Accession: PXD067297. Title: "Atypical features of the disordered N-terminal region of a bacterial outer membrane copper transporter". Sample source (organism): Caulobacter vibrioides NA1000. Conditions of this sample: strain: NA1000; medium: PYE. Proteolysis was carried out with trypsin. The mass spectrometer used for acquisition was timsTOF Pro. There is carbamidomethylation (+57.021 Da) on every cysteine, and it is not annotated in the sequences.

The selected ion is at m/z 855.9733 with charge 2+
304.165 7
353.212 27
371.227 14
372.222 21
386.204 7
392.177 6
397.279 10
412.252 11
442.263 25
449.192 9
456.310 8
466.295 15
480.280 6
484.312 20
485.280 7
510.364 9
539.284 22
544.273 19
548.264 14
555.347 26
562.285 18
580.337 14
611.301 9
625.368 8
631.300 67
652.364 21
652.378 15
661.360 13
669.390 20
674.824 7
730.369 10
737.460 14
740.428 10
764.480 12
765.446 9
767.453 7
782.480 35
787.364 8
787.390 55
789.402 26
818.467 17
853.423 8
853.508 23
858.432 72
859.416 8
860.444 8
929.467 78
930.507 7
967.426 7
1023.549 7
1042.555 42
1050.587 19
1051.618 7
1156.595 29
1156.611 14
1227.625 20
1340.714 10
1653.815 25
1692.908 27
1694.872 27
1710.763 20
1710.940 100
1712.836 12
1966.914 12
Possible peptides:
* LASVIANLAAGVSGDGAPK: 99%
Modified residues: none
Chemical formula: C74H127N21O25
Monoisotopic mass: 1709.9312 Da
Precursor mass error: +0.5 ppm
Bond coverage: 11 of 18
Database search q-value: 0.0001
Protein: ATP synthase gamma chain (atpG, B8H5I1)
Position in protein: 49-67
Peak identities:
mz,ion
372.222,y(4)
544.273,y(6)
631.300,y(7)
730.369,y(8)
787.390,y(9)
858.432,y(10)
929.467,y(11)
1042.555,y(12)
1156.595,y(13)
1227.625,y(14)
1340.714,y(15)
371.227,b(4)
484.312,b(5)
555.347,b(6)
669.390,b(7)
782.480,b(8)
853.508,b(9)
353.212,b(4)-H2O
466.295,b(5)-H2O
652.364,b(7)-NH3
765.446,b(8)-NH3
1710.940,precursor
412.252,internal IANL